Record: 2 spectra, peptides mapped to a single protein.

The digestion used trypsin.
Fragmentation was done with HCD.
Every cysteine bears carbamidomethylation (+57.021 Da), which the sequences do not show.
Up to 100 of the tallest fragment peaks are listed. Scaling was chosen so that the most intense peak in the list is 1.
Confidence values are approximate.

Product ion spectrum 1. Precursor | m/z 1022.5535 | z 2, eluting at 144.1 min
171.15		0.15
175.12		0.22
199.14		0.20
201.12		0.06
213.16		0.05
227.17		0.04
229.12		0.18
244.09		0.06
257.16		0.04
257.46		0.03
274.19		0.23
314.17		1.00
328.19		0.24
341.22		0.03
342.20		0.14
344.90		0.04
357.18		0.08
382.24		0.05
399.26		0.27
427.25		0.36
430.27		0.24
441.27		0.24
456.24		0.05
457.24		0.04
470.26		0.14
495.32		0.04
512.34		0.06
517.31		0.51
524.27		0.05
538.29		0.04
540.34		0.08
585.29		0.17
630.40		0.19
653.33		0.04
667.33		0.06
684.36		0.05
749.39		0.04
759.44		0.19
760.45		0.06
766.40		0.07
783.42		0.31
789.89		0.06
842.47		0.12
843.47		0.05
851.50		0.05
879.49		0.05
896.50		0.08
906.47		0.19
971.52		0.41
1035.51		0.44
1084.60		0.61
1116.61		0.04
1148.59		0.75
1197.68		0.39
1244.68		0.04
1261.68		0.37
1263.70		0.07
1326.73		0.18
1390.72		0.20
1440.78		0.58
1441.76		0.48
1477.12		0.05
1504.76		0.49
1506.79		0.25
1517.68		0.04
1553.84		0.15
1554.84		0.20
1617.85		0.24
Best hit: VVDLLNEIIEM[Oxidation]EISGVVR
How sure: almost certain
Identified fragments: 171.15 [a2], 175.12 [y1], 199.14 [b2], 201.12 [internal IS], 227.17 [internal LL], 229.12 [internal DL], 244.09 [internal NE], 257.16 [y2-NH3], 274.19 [y2], 314.17 [b3], 328.19 [internal VDL], 341.22 [internal LLN], 342.20 [internal DLL], 357.18 [internal LNE], 399.26 [a4], 427.25 [b4], 430.27 [y4], 441.27 [internal VDLL], 456.24 [internal DLLN], 470.26 [internal LLNE], 512.34 [a5], 517.31 [y5], 540.34 [b5], 630.40 [y6], 759.44 [y7], 766.40 [b7-NH3], 783.42 [b7], 842.47 [y8-CH4SO], 879.49 [b8-NH3], 896.50 [b8], 906.47 [y8], 971.52 [y9-CH4SO], 1035.51 [y9], 1084.60 [y10-CH4SO], 1148.59 [y10], 1197.68 [y11-CH4SO], 1261.68 [y11], 1326.73 [y12-CH4SO], 1390.72 [y12], 1440.78 [y13-CH4SO], 1504.76 [y13], 1617.85 [y14]

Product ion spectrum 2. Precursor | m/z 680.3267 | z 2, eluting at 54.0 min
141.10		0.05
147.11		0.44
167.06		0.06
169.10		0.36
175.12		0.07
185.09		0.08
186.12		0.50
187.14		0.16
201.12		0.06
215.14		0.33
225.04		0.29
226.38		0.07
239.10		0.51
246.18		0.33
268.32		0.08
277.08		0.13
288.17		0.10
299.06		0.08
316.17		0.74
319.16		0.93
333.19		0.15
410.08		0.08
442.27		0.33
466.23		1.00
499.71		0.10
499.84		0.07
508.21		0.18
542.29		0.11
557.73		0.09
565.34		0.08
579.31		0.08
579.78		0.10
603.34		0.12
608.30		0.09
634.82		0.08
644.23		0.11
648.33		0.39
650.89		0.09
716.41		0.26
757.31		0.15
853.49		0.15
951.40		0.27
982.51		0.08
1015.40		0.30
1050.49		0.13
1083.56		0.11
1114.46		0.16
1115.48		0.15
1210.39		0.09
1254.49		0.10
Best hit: M[Oxidation]ETEHIEEVVK
How sure: almost certain
Identified fragments: 147.11 [y1], 246.18 [y2], 277.08 [b2], 508.21 [b8²⁺], 542.29 [y9²⁺], 557.73 [b9²⁺], 603.34 [y5], 644.23 [b5], 648.33 [precursor-CH4SO²⁺], 716.41 [y6], 757.31 [b6], 853.49 [y7], 951.40 [b8-CH4SO], 982.51 [y8], 1015.40 [b8], 1083.56 [y9], 1114.46 [b9]

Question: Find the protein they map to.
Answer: Bacterioferritin (B9G79_11270, A0A1Z3N9G4, Bdellovibrio bacteriovorus).

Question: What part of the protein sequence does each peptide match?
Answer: VVDLLNEIIEMEISGVVR (8-25), METEHIEEVVK (126-136).

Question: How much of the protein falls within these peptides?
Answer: Sequence coverage: 29/142 residues, 20%.